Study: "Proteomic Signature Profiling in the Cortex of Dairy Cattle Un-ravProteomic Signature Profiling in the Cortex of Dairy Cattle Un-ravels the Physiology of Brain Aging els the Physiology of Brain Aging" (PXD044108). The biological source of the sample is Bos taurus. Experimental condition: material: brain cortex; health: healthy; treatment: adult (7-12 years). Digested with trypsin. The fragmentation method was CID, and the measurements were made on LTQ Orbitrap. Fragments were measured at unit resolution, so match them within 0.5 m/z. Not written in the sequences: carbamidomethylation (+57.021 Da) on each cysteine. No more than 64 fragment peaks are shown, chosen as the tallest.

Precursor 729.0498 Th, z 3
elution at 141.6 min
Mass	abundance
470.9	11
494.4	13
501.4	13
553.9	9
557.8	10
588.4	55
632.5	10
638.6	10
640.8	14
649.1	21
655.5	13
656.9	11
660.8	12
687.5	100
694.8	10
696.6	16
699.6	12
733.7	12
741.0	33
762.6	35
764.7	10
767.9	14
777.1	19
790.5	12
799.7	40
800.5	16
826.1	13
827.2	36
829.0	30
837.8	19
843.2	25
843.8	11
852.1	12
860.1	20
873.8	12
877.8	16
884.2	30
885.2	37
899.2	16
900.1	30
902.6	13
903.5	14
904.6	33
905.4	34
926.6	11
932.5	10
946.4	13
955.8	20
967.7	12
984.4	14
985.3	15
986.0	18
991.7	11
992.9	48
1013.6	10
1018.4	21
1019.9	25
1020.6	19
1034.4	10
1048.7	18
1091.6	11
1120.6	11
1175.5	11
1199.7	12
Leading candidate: GLSPEEAESLSVLSVVSPDAAK - highly likely, 90%
Calculated monoisotopic mass: 2184.1162 Da
Mass error: +5.2 ppm
Share of listed intensity explained: 22%
Bond coverage: 6 of 21
Source protein: Microtubule associated protein 1A (MAP1A, A0A3Q1M9Z4)
Species: Bos taurus
Precursor neutral mass: 2184.128 Da
What each peak is:
y7 687.5
y6 588.4
b16^2+ 799.7
b15-H2O^2+ 741.0
y5 501.4
b12 1199.7
b13^2+ 656.9
b10 1013.6